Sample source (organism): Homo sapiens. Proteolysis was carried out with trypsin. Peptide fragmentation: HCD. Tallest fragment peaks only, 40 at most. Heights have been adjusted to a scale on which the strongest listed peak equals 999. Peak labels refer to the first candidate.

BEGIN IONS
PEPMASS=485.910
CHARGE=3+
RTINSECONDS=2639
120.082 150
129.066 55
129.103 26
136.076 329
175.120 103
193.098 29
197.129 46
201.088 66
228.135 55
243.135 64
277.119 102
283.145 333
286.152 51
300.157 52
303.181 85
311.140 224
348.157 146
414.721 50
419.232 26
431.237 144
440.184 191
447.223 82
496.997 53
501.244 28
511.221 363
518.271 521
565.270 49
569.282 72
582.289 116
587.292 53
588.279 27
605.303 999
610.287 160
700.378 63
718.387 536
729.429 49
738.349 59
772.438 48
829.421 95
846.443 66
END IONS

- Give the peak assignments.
  175.120 = y1 +R, 303.181 = y2 +Q, 431.237 = y3 +Q, 518.271 = y4 +S, 605.303 = y5 +S, 718.387 = y6 +L, 846.443 = y7 +Q, 311.140 = b2 +YF, 440.184 = b3 +E, 511.221 = b4 +A, 610.287 = b5 +V, 738.349 = b6 +Q, 286.152 = y2-17, 501.244 = y4-17, 587.292 = y5-18, 588.279 = y5-17, 700.378 = y6-18, 829.421 = y7-17, 414.721 = y7-18^2+, 283.145 = a2, 201.088 = int(EA), 228.135 = int(VQ), 277.119 = int(FE), 300.157 = int(EAV), 348.157 = int(FEA), 447.223 = int(FEAV), 120.082 = imm F, 136.076 = imm Y

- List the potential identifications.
  YFEAVQLSSQQR
Reliability: probable

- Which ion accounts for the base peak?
  The signal at m/z 605.303 corresponds to y5, namely the last 5 residues (SSQQR), charge 1+.